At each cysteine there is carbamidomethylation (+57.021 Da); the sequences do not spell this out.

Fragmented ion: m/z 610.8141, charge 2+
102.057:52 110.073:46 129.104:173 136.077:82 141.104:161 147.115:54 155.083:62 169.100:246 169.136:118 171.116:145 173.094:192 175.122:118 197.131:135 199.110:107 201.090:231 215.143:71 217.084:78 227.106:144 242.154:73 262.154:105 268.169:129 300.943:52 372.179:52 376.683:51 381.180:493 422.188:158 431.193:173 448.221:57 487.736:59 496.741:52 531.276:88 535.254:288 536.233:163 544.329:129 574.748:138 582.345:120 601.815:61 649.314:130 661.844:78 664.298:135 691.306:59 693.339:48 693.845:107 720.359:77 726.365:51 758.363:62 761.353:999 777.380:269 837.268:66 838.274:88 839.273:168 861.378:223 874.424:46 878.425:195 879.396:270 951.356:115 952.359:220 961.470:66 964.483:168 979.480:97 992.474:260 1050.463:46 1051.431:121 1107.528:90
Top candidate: IGATTGALSCNR
Confidence: 0.99
Modified residues: only the fixed ones; Molecular formula: C48H85N17O18S; Matched intensity: 17%; Bonds covered: 9 of 11; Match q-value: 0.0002; From protein: N-acetylmuramic acid 6-phosphate etherase (murQ, A0AAW9JZA0); Species: Carnobacterium maltaromaticum; Observed mass: 1219.614 Da; Residues the ladder does not order: S9-N11
Interpreted peaks:
777.380 y7+
878.425 y8+
536.233 y4+
171.116 b2+
649.314 y5+
175.122 y1+
979.480 y9+
1107.528 y11+
720.359 y6+
242.154 b3+
961.470 y9-H2O+
601.815 prec-H2O++

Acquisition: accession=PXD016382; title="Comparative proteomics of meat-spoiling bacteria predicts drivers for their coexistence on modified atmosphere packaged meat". Experimental condition: material: bacterial cells; medium: meat simulation medium; time: exponential growth phase. The protein sample was treated with trypsin for digestion. MS/MS on Q Exactive HF-X, fragmentation by HCD.